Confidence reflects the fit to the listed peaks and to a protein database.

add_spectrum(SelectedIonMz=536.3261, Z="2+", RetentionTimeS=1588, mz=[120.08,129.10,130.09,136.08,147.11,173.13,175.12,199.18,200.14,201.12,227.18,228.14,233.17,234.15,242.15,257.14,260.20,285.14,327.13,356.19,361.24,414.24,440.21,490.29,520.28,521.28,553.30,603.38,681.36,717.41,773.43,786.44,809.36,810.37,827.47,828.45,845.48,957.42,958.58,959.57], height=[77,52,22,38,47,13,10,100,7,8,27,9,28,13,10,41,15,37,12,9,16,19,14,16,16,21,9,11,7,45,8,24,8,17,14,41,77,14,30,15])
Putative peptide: ILQNLETIK (0.99)
Mods: none
Formula: C48H86N12O15
Assignments:
y1+ +K 147.11
y2+ +I 260.20
y3+ +T 361.24
y4+ +E 490.29
y5+ +L 603.38
y6+ +N 717.41
y7+ +Q 845.48
b2+ +IL 227.18
y1-H2O+ 129.10
y1-NH3+ 130.09
y7-H2O+ 827.47
y7-NH3+ 828.45
y7-H2O++ 414.24
a2+ 199.18
int(NL-CO) 200.14
int(NL) 228.14
int(LQ) 242.15
int(LQN) 356.19

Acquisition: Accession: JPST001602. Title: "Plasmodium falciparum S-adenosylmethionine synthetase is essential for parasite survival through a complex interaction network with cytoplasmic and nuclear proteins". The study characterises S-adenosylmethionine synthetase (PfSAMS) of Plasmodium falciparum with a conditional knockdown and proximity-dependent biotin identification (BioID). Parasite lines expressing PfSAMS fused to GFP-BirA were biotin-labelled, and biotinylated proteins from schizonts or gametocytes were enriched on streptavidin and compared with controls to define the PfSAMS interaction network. Experimental condition: organism: Plasmodium falciparum; strain: NF54; extract: streptavidin pull-down of biotinylated proteins; method: nanoLC-MS/MS Orbitrap Exploris 480 DDA positive mode. Proteins were subjected to digestion with trypsin. Fragmented using HCD.